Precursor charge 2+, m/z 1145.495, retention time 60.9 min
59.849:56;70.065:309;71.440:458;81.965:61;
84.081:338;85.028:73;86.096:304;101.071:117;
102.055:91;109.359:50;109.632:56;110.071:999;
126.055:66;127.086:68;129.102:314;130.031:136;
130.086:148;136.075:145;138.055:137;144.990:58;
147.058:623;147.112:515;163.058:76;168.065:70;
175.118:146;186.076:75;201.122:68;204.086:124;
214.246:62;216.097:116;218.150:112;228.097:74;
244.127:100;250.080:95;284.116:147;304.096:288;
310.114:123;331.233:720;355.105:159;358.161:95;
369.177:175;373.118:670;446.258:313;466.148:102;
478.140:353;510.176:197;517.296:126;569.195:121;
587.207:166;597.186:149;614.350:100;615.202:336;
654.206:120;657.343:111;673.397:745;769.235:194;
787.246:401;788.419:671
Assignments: {"y1 +K": 147.112, "y2 +A": 218.150, "y3 +L": 331.233, "y4 +D": 446.258, "y5 +A": 517.296, "y6 +R": 673.397, "y7 +D": 788.419, "b2 +EC(pam)": 304.096, "b3 +C(pam)": 478.140, "b4 +H": 615.202, "b6 +GD": 787.246, "y1-H2O": 129.102, "y1-NH3": 130.086, "y2-NH3": 201.122, "b4-H2O": 597.186, "b5-H2O": 654.206, "b6-H2O": 769.235, "a1": 102.055, "a4": 587.207, "int HGD": 310.114, "imm. K-NH3": 84.081, "imm. L/I": 86.096, "imm. H": 110.071}
Leading candidate: EC(pam)C(pam)HGDLLEC(pam)ADDRADLAK (99%)
Modifications: propionamide on C2, propionamide on C3 and propionamide on C10
Chemical formula: C91H148N28O35S3
Share of listed intensity explained: 59%
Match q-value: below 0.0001
Precursor neutral mass: 2288.975 Da
Residues the ladder does not order: E1-C2, G5-D6, L7-D12

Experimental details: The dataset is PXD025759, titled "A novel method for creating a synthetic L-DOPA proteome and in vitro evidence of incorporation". The biological material was derived from Homo sapiens. Recorded for this sample: strain: SH-SY5Y; material: cell lysate tryptic digest (pooled, untreated cells); treatment: none (unconverted control digest); dose: none. The protease here was trypsin. The experiment used Q Exactive as its mass spectrometer.